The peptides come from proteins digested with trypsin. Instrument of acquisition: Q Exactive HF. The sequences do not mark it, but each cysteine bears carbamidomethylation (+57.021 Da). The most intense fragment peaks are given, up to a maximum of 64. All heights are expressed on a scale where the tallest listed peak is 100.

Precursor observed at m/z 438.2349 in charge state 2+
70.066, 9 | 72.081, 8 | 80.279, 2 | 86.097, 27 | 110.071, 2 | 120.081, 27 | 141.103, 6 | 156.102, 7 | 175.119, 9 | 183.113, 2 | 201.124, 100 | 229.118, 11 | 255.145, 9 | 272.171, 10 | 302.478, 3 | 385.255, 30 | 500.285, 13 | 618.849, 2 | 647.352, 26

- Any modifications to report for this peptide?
  No reportable modification.

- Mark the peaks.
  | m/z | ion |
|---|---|
| 175.119 | y1 +R |
| 272.171 | y2 +P |
| 385.255 | y3 +L |
| 500.285 | y4 +D |
| 647.352 | y5 +F |
| 229.118 | b2 +DI |
| 255.145 | y2-NH3 |
| 201.124 | a2 |
| 70.066 | imm(P) |
| 86.097 | imm(L/I) |
| 120.081 | imm(F) |

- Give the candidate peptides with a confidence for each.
  DIFDLPR, probability 99%

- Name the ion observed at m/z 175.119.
  The signal at m/z 175.119 is annotated y1: the last residue (R), charge 1+.